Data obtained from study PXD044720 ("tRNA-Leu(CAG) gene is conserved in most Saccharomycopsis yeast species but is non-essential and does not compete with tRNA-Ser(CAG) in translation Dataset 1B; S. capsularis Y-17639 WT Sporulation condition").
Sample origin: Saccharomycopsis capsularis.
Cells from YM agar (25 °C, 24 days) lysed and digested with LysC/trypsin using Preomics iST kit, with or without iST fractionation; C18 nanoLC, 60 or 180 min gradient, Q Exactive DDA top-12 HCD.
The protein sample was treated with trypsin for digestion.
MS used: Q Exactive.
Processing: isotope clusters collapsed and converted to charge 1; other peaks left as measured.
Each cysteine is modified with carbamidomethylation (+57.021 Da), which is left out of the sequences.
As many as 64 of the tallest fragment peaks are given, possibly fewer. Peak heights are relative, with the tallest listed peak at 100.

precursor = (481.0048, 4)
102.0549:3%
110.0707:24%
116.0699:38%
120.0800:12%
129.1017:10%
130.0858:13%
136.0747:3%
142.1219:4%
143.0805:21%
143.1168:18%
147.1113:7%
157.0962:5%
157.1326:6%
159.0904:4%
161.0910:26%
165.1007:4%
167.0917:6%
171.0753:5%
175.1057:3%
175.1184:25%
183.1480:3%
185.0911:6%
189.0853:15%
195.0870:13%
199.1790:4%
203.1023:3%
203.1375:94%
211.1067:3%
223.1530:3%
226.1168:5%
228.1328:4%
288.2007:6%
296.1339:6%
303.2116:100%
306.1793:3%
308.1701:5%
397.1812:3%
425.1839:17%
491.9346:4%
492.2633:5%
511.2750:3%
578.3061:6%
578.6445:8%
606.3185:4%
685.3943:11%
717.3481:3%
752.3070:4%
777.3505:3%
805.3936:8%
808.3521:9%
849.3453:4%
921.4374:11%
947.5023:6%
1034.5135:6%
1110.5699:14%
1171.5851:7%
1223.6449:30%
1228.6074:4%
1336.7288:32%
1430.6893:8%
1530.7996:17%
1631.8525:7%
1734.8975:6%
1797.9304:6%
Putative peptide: STTTGHLIYK(me)CGGIDKR (moderate, 80%); else STTTGHLIYKCGGID(me)KR (very low, 5%)
Localization is not certain.
Observed mass: 1919.990 Da
Explained peaks (best match):
110.0707 imm. H
136.0747 imm. Y
161.0910 a2
167.0917 internal GH-CO
171.0753 b2-H2O
175.1057 internal TT-CO
175.1184 y1
185.0911 internal TT-H2O
189.0853 b2
195.0870 internal GH
203.1023 internal TT
228.1328 internal GGI
296.1339 internal TGH
303.2116 y2
306.1793 internal YK(me)
308.1701 internal GHL
397.1812 internal TTGH
491.9346 y12+++
578.3061 y15+++
578.6445 y15+++ M+1
805.3936 y7
947.5023 y8
1110.5699 y9
1223.6449 y10
1336.7288 y11
1530.7996 y13
1631.8525 y14